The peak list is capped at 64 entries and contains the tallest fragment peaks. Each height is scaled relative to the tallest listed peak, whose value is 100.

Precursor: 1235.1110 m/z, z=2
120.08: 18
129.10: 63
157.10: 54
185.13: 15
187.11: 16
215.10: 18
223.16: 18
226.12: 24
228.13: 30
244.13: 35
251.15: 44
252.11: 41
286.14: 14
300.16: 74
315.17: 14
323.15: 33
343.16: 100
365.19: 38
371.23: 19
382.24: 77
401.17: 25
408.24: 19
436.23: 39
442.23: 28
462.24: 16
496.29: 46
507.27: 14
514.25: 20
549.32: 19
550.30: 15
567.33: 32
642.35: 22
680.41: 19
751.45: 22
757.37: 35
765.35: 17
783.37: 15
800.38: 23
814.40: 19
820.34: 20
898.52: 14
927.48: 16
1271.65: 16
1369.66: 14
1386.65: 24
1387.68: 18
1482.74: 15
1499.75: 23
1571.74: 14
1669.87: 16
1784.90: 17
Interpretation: (carb)-LADVDKDGLLDDEEFALANHLI (prob. 0.99)
Modifications: carbamylation on the N-terminus; Chemical formula: C108H169N27O39; Precursor error: +0.1 ppm; Cleavages seen: 15 of 21; Protein match: EH domain-containing protein 1 (EHD1, Q9H4M9); Protein positions: 487-508; Organism: Homo sapiens; Neutral mass: 2468.207 Da
Explained peaks: 120.08 (imm(F)); 129.10 (a1); 157.10 (b1); 185.13 (internal-AL); 187.11 (internal-DV-28); 215.10 (internal-DV); 223.16 (internal-HL-28); 228.13 (b2); 244.13 (internal-DK); 251.15 (internal-HL); 252.11 (internal-NH); 286.14 (internal-ADV); 315.17 (a3); 323.15 (internal-ANH); 343.16 (b3); 365.19 (internal-NHL); 382.24 (y3); 401.17 (internal-ADVD); 436.23 (internal-LANH); 442.23 (b4); 496.29 (y4); 550.30 (y5-17); 567.33 (y5); 680.41 (y6); 751.45 (y7); 783.37 (b7-17); 800.38 (b7); 898.52 (y8); 1271.65 (y11); 1386.65 (y12); 1482.74 (y13-17); 1499.75 (y13); 1669.87 (y15); 1784.90 (y16)

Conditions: The analysed material came from Homo sapiens. Sample details: clinical group: histologically normal; time: adult; material: monocytes; extract: basic reversed-phase peptide fractionation; method: basic reversed-phase fractionation, LTQ Orbitrap Elite; fraction: 07. Fragmentation by HCD.